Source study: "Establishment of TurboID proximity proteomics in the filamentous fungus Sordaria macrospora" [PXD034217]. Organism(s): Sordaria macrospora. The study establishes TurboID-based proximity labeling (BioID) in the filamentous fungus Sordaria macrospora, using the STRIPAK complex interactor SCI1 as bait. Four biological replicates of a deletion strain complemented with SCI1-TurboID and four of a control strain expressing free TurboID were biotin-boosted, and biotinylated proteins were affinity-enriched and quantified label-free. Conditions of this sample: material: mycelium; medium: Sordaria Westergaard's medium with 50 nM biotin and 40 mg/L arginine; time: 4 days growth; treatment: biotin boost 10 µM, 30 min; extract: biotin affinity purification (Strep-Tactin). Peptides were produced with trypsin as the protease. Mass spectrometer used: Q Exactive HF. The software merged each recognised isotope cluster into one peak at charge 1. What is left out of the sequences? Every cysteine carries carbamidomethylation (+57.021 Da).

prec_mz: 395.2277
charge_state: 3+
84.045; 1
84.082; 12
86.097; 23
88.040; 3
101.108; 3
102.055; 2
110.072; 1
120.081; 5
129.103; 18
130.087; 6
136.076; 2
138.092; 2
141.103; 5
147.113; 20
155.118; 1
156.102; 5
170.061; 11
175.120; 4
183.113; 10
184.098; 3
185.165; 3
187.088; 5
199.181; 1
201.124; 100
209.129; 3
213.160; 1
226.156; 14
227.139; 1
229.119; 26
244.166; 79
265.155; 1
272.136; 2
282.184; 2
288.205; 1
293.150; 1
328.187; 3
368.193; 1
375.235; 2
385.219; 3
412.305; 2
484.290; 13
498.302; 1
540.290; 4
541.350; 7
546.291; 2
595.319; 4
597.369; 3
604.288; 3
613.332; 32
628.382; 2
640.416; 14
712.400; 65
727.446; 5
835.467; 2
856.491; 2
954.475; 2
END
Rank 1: DLVEVLRDPK (prob. 0.99)
Modified residues: none; Molecular formula: C52H90N14O17; Theoretical neutral mass: 1182.6608 Da; Precursor error: +0.4 ppm; Intensity explained: 62%; Source protein: Biotin carboxylase (SMACR_09567, A0A8S8ZG96); Neutral mass: 1182.661 Da
Peak labels: 84.045: immonium E-H2O | 84.082: immonium K-NH3 | 86.097: immonium L/I | 88.040: a1 | 101.108: immonium K | 102.055: immonium E | 129.103: y1-H2O | 130.087: y1-NH3 | 147.113: y1 | 185.165: int. LV-CO | 201.124: a2 | 213.160: int. LV | 226.156: y2-H2O | 227.139: y2-NH3 | 229.119: b2 | 244.166: y2 | 272.136: int. RD | 328.187: b3 | 385.219: int. LRD | 484.290: int. VLRD | 498.302: int. EVLR | 628.382: y5 | 727.446: y6 | 856.491: y7